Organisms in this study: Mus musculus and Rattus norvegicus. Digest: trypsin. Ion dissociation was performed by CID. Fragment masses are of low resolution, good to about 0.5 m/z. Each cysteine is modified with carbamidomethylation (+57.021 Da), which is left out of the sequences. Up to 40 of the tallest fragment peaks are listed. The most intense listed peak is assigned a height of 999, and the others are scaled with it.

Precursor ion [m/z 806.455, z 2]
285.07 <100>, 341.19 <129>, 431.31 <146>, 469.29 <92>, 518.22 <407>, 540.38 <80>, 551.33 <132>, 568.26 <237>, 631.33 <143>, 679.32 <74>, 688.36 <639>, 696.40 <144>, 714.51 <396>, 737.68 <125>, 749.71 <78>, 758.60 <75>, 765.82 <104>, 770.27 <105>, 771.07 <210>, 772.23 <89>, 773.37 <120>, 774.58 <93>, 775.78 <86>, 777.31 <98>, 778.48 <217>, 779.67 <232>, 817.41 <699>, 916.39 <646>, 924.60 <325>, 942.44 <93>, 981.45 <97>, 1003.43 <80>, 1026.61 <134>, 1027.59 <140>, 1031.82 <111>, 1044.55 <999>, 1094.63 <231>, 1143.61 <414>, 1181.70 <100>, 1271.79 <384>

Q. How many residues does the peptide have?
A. 15 residues long.

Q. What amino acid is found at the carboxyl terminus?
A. Lysine [K].

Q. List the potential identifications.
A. ALK(fo)QVQVEGLSGNIK - 90%

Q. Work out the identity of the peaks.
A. {"y10": 1044.55, "y8": 817.41, "y9": 916.39, "y7": 688.36, "y11": 1143.61, "y5": 518.22, "y13(2+)": 714.51, "y12": 1271.79, "b8": 924.60, "b5": 568.26, "b10": 1094.63, "b7-17": 778.48, "y14(2+)": 771.07, "y4": 431.31, "b6": 696.40, "y6": 631.33, "y10-17": 1027.59, "y10-18": 1026.61, "b5-17": 551.33, "b3": 341.19, "b11": 1181.70, "b9": 981.45, "b4": 469.29, "a5": 540.38, "b6-17": 679.32}

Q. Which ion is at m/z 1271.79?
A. The identity of the m/z 1271.79 peak is y12: the last 12 residues (QVQVEGLSGNIK), charge 1+.

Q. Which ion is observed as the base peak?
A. The peak at m/z 1044.55 is the ion y10, which here means the last 10 residues (QVEGLSGNIK), charge 1+.

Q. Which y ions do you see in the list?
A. y4, y5, y6, y7, y8, y9, y10, y11, y12, y13 and y14.